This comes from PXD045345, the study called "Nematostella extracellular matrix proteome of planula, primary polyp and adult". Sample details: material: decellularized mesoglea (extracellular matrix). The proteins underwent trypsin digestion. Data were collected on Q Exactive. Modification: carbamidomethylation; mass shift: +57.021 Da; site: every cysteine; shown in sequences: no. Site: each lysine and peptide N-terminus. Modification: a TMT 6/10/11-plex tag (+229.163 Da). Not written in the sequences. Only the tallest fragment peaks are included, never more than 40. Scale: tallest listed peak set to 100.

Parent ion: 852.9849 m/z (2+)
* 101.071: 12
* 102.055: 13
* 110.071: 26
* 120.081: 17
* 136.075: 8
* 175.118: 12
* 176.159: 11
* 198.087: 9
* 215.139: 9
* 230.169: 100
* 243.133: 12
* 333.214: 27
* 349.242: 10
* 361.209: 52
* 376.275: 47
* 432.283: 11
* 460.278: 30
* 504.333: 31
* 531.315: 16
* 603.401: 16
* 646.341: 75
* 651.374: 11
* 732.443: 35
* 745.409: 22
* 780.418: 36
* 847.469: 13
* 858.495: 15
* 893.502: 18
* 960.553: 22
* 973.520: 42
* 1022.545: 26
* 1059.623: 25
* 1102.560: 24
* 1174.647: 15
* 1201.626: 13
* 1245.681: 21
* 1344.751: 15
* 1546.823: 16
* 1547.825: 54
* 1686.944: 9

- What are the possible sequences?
  MVADVLDEVQK [confident]

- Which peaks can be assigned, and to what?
  376.275 -> y1 +K | 504.333 -> y2 +Q | 603.401 -> y3 +V | 732.443 -> y4 +E | 847.469 -> y5 +D | 960.553 -> y6 +L | 1059.623 -> y7 +V | 1174.647 -> y8 +D | 1245.681 -> y9 +A | 1344.751 -> y10 +V | 361.209 -> b1 +M | 460.278 -> b2 +V | 531.315 -> b3 +A | 646.341 -> b4 +D | 745.409 -> b5 +V | 858.495 -> b6 +L | 973.520 -> b7 +D | 1102.560 -> b8 +E | 1201.626 -> b9 +V | 333.214 -> a1 | 432.283 -> a2 | 101.071 -> immonium Q | 102.055 -> immonium E | 230.169 -> cleaved tag

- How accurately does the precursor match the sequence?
  +1.1 ppm, based on a calculated m/z of 852.9840.

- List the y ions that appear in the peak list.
  y1, y2, y3, y4, y5, y6, y7, y8, y9 and y10.